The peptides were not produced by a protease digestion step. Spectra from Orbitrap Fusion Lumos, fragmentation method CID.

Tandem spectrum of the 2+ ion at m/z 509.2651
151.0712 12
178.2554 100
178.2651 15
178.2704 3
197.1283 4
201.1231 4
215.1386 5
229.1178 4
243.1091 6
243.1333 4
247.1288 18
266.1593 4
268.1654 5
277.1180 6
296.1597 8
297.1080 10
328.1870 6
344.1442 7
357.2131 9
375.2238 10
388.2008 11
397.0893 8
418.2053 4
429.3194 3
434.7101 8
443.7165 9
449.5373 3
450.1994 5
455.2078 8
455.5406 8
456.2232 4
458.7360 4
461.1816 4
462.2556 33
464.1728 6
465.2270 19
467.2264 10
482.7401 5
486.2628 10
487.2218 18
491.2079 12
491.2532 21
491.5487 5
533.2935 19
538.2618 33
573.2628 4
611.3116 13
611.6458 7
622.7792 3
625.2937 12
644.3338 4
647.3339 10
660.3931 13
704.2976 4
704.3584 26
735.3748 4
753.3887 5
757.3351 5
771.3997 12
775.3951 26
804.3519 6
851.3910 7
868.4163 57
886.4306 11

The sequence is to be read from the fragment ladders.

For precursor m/z 509.2651 and charge 2+: neutral mass 1016.516 Da.

The y series is read from the C-terminus and starts from water plus a proton (19.018):
y2 247.1288: +228.1110 = a gap (could be D + L/I, or E + V, or M + P, in either order)
y3 375.2238: +128.0950 = K
y4 462.2556: +87.0318 = S
y5 533.2935: +71.0379 = A
y6 647.3339: +114.0404 = N
y7 704.3584: +57.0245 = G
y8 775.3951: +71.0367 = A
From the last y ion up to MH+: 242.13 = a gap (could be E + L/I, or K + N, in either order)

b series, read from the N-terminus, starting from a proton (1.007):
b2 243.1333: +242.1260 = a gap (could be E + L/I, or K + N, in either order)
b? 771.3997: +528.2664 = residues left unassigned
b? 886.4306: +115.0309 = D
From the last b ion to the whole peptide (MH+ - H2O): 113.08 = L/I

Together the steps give [242.1260 Da]AGNASKDL, with each open stretch written as its mass. Read L as L or I.

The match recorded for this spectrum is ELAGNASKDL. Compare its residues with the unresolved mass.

EL weighs 242.127, for the gap of 242.1260.
The whole peptide comes to 1016.514 Da, against 1016.516 measured.

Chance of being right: 99%
Annotated peaks: a2 at 215.1386; y2-H2O at 229.1178; int AGN at 243.1091; b2 at 243.1333; y2 at 247.1288; b3-H2O at 296.1597; y3-H2O at 357.2131; y3 at 375.2238; y8++ at 388.2008; b9-H2O++ at 434.7101; b9++ at 443.7165; y4 at 462.2556; b5-H2O at 467.2264; y5 at 533.2935; b6-H2O at 538.2618; b7-H2O at 625.2937; y6 at 647.3339; y7 at 704.3584; b8-H2O at 753.3887; b8 at 771.3997; y8 at 775.3951; b9-H2O at 868.4163; b9 at 886.4306